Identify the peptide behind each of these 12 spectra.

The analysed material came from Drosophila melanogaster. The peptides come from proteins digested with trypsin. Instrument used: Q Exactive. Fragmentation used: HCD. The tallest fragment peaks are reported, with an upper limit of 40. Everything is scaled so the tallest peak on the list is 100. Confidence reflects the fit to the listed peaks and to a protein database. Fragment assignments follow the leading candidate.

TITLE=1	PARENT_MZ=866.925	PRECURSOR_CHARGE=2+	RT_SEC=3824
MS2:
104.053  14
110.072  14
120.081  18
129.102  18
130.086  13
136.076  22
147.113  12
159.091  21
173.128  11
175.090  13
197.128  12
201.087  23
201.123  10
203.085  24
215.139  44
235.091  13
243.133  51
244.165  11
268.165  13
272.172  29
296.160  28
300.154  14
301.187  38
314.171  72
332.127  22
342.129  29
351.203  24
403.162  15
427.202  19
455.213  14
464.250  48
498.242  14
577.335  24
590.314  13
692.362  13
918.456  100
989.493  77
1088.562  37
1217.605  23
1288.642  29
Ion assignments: y1 (147.113), y2 (244.165), y3 (301.187), y4 (464.250), y5 (577.335), y6 (692.362), y8 (918.456), y9 (989.493), y10 (1088.562), y11 (1217.605), y12 (1288.642), b2 (243.133), b3 (314.171), y1-H2O (129.102), y1-NH3 (130.086), b3-H2O (296.160), b4-H2O (427.202), b5-H2O (498.242), a2 (215.139), internal AM-CO (175.090), internal AE (201.087), internal AM (203.085), internal VAP (268.165), internal AEV (300.154), internal MAE (332.127), internal PED (342.129), internal AMAE (403.162), internal PEDI (455.213), imm. M (104.053), imm. Y (136.076)
Proposed sequence: ELAMAEVAPEDIYGPK, 0.99

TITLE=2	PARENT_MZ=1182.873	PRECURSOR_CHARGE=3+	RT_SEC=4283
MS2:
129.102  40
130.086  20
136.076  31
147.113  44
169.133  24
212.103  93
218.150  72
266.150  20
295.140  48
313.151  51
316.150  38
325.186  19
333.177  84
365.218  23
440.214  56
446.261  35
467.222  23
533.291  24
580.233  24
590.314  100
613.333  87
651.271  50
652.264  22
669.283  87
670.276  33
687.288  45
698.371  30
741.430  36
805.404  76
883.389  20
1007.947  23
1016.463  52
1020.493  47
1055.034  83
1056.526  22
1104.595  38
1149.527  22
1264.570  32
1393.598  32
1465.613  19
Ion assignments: y1 (147.113), y2 (218.150), y3 (333.177), y4 (446.261), y5 (533.291), y6 (590.314), y8 (805.404), y10 (1020.493), y11 (1149.527), y12 (1264.570), y13 (1393.598), y19^2 (1016.463), b7 (687.288), y1-H2O (129.102), y1-NH3 (130.086), y3-NH3 (316.150), y19-NH3^2 (1007.947), b7-H2O (669.283), b7-NH3 (670.276), internal PN (212.103), internal PNT-H2O (295.140), internal PNT (313.151), internal PNL (325.186), internal PNLD (440.214)
Proposed sequence: DSPNTTAPVSVSIDMPNLDQAEDESQSQGSIDAK, 0.90

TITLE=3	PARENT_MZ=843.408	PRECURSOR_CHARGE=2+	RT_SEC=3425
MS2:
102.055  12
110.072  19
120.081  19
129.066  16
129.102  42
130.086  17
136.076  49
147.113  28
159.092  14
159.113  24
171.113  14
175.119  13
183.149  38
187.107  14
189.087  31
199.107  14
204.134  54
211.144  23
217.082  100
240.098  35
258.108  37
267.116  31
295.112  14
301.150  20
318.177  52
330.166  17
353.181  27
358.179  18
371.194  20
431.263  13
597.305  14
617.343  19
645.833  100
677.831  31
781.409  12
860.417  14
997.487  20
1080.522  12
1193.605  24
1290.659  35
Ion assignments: y1 (147.113), y7 (781.409), y11 (1193.605), y11^2 (597.305), y12 (1290.659), y12^2 (645.833), b2 (295.112), y1-H2O (129.102), y1-NH3 (130.086), a2 (267.116), imm. F (120.081), imm. Y (136.076)
Proposed sequence: MYTPPTDVFSPTTTK, 0.90

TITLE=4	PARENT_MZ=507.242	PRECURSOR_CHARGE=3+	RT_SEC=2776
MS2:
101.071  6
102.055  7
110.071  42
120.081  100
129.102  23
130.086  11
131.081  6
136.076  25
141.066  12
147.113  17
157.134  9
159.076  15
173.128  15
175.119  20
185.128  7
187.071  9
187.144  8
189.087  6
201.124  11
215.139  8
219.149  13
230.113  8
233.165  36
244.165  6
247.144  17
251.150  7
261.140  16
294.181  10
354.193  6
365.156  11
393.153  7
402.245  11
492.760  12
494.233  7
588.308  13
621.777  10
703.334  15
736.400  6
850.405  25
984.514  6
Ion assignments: y1 (147.113), y2 (294.181), y8 (984.514), y8^2 (492.760), b2 (187.071), y1-H2O (129.102), y1-NH3 (130.086), a2 (159.076), imm. E (102.055), imm. H (110.071), imm. F (120.081)
Proposed sequence: ADTM[Oxidation]TPDEVHLFK, 0.90

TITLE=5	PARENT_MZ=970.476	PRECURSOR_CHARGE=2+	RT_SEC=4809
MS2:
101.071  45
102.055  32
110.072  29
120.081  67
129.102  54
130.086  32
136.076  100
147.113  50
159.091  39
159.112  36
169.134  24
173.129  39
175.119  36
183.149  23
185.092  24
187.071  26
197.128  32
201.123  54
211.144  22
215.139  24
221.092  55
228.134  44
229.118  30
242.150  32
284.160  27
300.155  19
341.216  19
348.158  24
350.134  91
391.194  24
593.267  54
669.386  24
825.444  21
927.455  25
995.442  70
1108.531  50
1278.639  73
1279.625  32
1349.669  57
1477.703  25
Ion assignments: y1 (175.119), y3 (391.194), y5 (593.267), y9 (995.442), y10 (1108.531), y12 (1278.639), y13 (1349.669), b2 (221.092), b3 (350.134), internal LS-CO (173.129), internal GE (187.071), internal LS (201.123), internal LD (229.118), internal IQ (242.150), internal GEI (300.155), imm. Q (101.071), imm. E (102.055), imm. Y (136.076)
Proposed sequence: YGEIQAGLLSSLDAMSER, 0.99

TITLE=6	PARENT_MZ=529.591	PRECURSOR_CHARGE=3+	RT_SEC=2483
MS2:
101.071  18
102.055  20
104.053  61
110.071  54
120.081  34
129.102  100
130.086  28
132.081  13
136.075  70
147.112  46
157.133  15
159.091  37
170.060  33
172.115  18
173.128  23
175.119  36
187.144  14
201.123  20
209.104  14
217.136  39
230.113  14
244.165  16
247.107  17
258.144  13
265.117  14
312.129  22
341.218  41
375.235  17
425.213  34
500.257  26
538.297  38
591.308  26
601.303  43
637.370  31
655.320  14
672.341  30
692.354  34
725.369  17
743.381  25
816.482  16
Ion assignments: y1 (175.119), y3 (375.235), y5 (591.308), y6 (692.354), imm. Q (101.071), imm. E (102.055), imm. H (110.071), imm. W (159.091)
Proposed sequence: WQDHQSLTSESLR, 0.90

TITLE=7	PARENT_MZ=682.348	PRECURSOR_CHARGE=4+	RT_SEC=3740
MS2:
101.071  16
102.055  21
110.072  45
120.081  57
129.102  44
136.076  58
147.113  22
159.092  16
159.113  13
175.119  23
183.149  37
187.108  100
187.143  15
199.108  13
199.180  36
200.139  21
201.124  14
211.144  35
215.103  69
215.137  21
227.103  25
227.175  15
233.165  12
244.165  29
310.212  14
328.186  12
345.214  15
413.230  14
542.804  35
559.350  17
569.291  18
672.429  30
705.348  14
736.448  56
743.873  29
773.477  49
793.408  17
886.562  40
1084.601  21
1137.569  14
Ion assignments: y1 (175.119), y3 (413.230), y6 (736.448), y9 (1084.601), y9^2 (542.804), y13^2 (743.873), y14^2 (793.408), b2 (227.175), b6 (705.348), a2 (199.180), internal PLV (310.212), imm. E (102.055), imm. H (110.072), imm. Y (136.076)
Proposed sequence: IIADYEPEPLVADTDPNHPLLHTR, 0.90

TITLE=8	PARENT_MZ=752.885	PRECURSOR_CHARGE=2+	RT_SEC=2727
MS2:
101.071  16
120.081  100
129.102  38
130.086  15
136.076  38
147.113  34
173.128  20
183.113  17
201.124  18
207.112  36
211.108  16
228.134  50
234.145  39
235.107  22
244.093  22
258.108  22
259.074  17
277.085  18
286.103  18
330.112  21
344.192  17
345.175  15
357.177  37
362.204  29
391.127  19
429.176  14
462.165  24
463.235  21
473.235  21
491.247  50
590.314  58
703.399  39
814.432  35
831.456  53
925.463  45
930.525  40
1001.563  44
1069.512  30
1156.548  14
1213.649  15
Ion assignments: y1 (147.113), y2 (234.145), y3 (362.204), y4 (491.247), y5 (590.314), y6 (703.399), y7 (831.456), y8 (930.525), y9 (1001.563), b2 (228.134), b3 (357.177), y1-H2O (129.102), y1-NH3 (130.086), y3-H2O (344.192), y3-NH3 (345.175), y4-H2O (473.235), y7-NH3 (814.432), y11-CH4SO (1213.649), b2-NH3 (211.108), internal NE (244.093), internal EQ (258.108), internal EM[Oxidation]-H2O (259.074), internal EM[Oxidation] (277.085), internal NEM[Oxidation] (391.127), internal NEM[Oxidation]A (462.165), imm. Q (101.071)
Proposed sequence: INEM[Oxidation]AVQIVEQSK, 0.99

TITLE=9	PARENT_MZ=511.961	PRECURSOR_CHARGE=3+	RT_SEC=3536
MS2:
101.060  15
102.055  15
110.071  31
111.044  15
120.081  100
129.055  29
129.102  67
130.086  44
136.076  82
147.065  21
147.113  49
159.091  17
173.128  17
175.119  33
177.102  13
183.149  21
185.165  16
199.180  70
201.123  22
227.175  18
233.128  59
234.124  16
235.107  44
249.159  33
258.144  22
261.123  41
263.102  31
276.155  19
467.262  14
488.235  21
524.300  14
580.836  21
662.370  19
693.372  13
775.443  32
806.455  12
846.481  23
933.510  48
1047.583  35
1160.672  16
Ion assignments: y1 (147.113), y2 (276.155), y8 (1047.583), y8^2 (524.300), y9 (1160.672), y9^2 (580.836), y10^2 (662.370), y1-H2O (129.102), y1-NH3 (130.086), y2-H2O (258.144), a2 (183.149), internal PYIYIR (806.455), imm. E (102.055), imm. Y (136.076)
Proposed sequence: IPYIYIRPEIEK, 0.90

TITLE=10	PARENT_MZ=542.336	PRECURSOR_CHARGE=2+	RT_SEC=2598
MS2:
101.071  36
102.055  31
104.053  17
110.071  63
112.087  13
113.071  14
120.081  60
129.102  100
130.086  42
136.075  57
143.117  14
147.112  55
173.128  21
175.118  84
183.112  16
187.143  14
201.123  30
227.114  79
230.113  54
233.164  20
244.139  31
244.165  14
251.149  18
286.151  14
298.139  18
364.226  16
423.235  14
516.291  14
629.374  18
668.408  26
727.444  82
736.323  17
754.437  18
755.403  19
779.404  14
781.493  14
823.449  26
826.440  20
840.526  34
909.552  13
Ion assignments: y1 (175.118), y6 (727.444), y6^2 (364.226), y7 (840.526), b2 (244.139), b6 (668.408), b7 (781.493), b8 (909.552), y2-NH3 (286.151), b2-NH3 (227.114), imm. Q (101.071), imm. R-NH3 (112.087)
Proposed sequence: SRIPTLLQR, 0.99

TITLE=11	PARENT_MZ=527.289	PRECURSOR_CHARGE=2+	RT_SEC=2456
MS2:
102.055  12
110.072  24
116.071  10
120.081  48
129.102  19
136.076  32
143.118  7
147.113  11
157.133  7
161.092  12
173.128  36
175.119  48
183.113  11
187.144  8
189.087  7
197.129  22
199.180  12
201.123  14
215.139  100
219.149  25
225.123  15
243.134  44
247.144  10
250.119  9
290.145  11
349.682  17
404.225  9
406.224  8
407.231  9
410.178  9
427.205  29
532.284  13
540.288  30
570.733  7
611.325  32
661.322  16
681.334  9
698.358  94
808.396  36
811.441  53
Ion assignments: y1 (175.119), y2 (290.145), y3 (427.205), y4 (540.288), y5 (611.325), y6 (698.358), y6^2 (349.682), y7 (811.441), y7^2 (406.224), b2 (243.134), y3-NH3 (410.178), y6-NH3 (681.334), b2-H2O (225.123), a1 (102.055), a2 (215.139), internal LS-CO (173.128), internal LS-H2O (183.113), internal LS (201.123), imm. H (110.072)
Proposed sequence: ELLSALHDR, 0.99

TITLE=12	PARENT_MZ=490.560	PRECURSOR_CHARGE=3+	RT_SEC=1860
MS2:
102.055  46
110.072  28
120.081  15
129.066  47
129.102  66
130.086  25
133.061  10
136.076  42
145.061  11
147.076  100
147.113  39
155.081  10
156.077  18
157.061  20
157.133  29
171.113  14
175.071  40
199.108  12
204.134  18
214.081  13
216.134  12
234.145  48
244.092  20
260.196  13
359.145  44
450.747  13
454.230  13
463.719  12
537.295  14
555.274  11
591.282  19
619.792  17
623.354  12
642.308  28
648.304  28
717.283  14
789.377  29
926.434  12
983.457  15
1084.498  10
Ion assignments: y1 (147.113), y2 (234.145), y3^2 (199.108), y4 (454.230), y5 (555.274), y6 (642.308), y7 (789.377), y8 (926.434), y8^2 (463.719), y9 (983.457), y10 (1084.498), y11^2 (591.282), y12^2 (619.792), y13^2 (648.304), b2 (175.071), y1-H2O (129.102), y1-NH3 (130.086), y2-H2O (216.134), b2-H2O (157.061), b3-H2O (214.081), a2 (147.076), internal SG (145.061), internal GP (155.081), imm. H (110.072), imm. F (120.081), imm. Y (136.076)
Proposed sequence: SSGGPTGHFSTGYSK, 0.99